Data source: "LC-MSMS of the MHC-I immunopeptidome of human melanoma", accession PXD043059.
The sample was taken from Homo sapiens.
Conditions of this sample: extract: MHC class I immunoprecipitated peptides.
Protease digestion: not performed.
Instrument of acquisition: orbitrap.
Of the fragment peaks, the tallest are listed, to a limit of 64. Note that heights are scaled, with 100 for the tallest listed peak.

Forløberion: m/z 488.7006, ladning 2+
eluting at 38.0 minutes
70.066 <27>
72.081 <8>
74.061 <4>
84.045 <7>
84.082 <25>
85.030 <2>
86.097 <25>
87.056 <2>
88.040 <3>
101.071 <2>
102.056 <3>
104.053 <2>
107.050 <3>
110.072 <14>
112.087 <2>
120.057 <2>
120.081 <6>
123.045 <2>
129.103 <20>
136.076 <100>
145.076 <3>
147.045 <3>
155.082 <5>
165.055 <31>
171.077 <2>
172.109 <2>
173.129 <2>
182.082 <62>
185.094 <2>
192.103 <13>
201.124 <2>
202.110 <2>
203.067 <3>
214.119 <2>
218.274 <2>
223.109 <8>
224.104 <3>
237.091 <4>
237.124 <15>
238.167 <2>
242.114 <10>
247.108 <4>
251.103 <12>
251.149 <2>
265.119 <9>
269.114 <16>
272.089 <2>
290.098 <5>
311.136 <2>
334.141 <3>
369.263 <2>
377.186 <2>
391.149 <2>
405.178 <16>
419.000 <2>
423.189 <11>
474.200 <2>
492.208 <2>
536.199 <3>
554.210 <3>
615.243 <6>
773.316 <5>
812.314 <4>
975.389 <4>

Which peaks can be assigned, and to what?
imm. P 70.066, imm. T 74.061, imm. D 88.040, imm. Y 136.076, internal PG 155.082, y_1 182.082, internal SP 185.094, internal SD 203.067, internal SPG-H2O 224.104, a_2 237.124, internal SPG 242.114, b_2-H2O 247.108, y_2-H2O 251.103, b_2 265.119, y_2 269.114, internal SDS-H2O 272.089, internal SDS 290.098, b_3-H2O 334.141, internal TSDS 391.149, y_4-H2O 405.178, y_4 423.189, y_5-H2O 492.208, b_5-H2O 536.199, b_5 554.210

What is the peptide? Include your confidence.
YTSDSPGSY
Certainty: very strong

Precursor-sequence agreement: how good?
We calculate m/z 488.6984, so the error is +4.6 ppm.

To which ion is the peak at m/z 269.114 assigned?
The annotation at m/z 269.114 is y_2, which stands for the last 2 residues (SY), charge 1+.

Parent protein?
Nucleus accumbens-associated protein 1 (NACC1, Q96RE7), residues 270 to 278.